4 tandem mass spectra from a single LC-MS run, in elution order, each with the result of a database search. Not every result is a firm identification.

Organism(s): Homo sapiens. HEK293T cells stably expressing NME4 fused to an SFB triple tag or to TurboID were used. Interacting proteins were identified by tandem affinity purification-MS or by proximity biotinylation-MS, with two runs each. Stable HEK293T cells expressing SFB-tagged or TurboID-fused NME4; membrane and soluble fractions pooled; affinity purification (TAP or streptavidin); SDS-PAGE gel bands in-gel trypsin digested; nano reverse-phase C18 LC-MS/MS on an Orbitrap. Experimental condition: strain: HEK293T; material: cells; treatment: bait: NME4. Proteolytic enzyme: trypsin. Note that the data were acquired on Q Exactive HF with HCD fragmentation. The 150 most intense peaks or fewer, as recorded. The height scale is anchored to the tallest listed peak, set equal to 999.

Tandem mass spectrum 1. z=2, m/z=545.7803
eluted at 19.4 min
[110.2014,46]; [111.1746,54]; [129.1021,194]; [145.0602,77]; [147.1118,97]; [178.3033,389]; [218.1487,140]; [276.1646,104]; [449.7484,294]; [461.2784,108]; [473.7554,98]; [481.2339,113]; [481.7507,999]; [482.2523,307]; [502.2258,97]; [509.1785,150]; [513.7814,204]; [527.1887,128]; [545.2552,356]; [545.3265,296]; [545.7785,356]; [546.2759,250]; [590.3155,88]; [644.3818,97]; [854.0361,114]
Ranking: unassigned

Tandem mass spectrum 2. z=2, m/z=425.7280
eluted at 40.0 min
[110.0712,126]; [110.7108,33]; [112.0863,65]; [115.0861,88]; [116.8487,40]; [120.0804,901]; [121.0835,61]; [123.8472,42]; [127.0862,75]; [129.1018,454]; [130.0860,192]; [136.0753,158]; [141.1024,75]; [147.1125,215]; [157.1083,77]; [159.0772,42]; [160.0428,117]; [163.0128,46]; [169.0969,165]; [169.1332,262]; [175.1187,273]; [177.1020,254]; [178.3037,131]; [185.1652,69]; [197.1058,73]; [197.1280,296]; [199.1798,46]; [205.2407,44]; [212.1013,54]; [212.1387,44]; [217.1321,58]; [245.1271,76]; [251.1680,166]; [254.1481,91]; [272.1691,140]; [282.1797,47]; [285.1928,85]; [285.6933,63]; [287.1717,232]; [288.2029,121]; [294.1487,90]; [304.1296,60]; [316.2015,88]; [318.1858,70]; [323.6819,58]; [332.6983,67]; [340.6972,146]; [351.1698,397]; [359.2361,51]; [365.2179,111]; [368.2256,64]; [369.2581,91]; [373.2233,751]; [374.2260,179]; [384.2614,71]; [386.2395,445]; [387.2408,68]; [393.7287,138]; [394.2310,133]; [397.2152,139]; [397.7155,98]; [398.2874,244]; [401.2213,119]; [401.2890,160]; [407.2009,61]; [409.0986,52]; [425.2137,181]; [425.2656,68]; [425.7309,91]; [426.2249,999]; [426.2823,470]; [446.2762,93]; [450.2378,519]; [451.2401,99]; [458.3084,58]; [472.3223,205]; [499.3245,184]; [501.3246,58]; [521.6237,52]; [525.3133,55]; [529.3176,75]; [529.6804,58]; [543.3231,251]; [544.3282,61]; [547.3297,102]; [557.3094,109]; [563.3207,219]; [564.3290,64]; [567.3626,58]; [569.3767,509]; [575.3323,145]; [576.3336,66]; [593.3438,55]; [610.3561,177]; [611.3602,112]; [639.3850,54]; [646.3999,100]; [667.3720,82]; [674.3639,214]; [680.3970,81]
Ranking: not identified

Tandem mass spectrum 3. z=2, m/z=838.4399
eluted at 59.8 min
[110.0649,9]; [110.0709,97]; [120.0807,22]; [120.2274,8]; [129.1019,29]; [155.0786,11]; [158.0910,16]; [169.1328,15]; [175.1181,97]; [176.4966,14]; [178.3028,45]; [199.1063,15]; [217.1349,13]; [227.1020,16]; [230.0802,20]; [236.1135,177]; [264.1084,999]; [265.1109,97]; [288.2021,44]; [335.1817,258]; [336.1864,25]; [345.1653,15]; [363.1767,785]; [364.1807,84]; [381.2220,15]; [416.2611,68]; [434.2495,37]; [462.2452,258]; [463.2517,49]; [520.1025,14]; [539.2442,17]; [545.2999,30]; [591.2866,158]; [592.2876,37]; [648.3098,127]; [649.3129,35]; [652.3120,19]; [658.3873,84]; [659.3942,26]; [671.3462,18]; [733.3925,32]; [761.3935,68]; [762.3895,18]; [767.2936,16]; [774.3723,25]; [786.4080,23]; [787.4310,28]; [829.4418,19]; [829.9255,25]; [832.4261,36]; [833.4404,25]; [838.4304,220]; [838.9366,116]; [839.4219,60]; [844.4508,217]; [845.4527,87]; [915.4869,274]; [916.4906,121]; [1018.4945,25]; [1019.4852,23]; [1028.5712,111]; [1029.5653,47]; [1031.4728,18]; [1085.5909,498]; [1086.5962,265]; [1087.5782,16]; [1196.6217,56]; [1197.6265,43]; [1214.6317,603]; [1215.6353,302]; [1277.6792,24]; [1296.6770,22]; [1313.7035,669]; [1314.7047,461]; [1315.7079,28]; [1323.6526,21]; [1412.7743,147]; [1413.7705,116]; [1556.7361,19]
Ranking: unassigned

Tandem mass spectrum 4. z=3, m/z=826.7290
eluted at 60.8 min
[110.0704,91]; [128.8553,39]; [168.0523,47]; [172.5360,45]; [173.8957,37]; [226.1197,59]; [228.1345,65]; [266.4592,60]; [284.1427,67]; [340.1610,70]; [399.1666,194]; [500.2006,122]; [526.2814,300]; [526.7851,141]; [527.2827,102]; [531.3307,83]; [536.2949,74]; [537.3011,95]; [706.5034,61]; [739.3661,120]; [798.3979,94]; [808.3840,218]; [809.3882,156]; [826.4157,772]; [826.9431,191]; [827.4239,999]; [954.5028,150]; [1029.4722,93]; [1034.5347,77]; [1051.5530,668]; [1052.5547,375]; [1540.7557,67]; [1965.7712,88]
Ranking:
* LNPQNSEVM[Oxidation]PWDPPYYSGVIR (90%)
Molecular formula: C112H164N28O34S
Precursor error: -1.4 ppm
Protein's organism: Homo sapiens
Order not fixed by the main ion series: L1-N2, P3-M9, P10-D12, P14-Y16, S17-R21
Assignments:
internal-PQ: 226.1197
b2: 228.1345
internal-NPQ: 340.1610
internal-PWD: 399.1666
y9++: 526.2814
y9++ 13C: 526.7851
y9++ 13C2: 527.2827
y5: 531.3307
y8: 954.5028
b9: 1029.4722
y9-NH3: 1034.5347
y9: 1051.5530
y9 13C: 1052.5547